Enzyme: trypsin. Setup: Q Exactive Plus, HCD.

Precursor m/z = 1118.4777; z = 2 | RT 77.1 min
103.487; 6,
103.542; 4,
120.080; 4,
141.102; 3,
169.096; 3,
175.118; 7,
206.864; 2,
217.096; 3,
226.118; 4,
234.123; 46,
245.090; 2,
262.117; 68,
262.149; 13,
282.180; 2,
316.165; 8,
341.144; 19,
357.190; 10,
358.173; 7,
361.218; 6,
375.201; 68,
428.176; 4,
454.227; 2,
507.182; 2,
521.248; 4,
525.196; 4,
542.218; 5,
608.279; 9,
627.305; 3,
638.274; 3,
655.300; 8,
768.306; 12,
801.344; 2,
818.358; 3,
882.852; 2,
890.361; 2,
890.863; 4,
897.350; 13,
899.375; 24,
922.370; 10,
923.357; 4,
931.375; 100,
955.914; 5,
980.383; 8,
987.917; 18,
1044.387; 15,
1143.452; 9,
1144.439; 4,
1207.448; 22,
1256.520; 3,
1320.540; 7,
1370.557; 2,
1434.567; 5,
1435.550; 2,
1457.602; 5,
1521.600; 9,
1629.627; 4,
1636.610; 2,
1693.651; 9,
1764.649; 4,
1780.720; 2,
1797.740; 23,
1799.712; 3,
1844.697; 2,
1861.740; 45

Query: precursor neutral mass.
Evaluating 2 × (m/z − 1.00728) gives 2234.941 Da.

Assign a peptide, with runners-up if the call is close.
NFLPAGDSNLYM[+15.9949]EC[+57.0215]SC[+57.0215]VSR, 0.99

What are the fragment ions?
{"175.12": "y1", "262.15": "y2", "361.22": "y3", "521.25": "y4", "608.28": "y5", "768.31": "y6", "897.35": "y7", "1044.39": "y8", "1207.45": "y9", "1320.54": "y10", "1434.57": "y11", "1521.60": "y12", "1693.65": "y14", "882.85": "y15 2+", "1861.74": "y16", "931.38": "y16 2+", "987.92": "y17 2+", "262.12": "b2", "375.20": "b3", "980.38": "y8-CH4SO", "1143.45": "y9-CH4SO", "1457.60": "y12-CH4SO", "1797.74": "y16-CH4SO", "899.38": "y16-CH4SO 2+", "922.37": "y16-H2O 2+", "955.91": "y17-CH4SO 2+", "245.09": "b2-NH3", "357.19": "b3-H2O", "358.17": "b3-NH3", "234.12": "a2", "141.10": "internal-PA-CO", "169.10": "internal-PA", "226.12": "internal-PAG", "282.18": "internal-LPA", "341.14": "internal-PAGD", "428.18": "internal-PAGDS", "542.22": "internal-PAGDSN", "120.08": "F immonium"}

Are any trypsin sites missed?
Zero missed sites.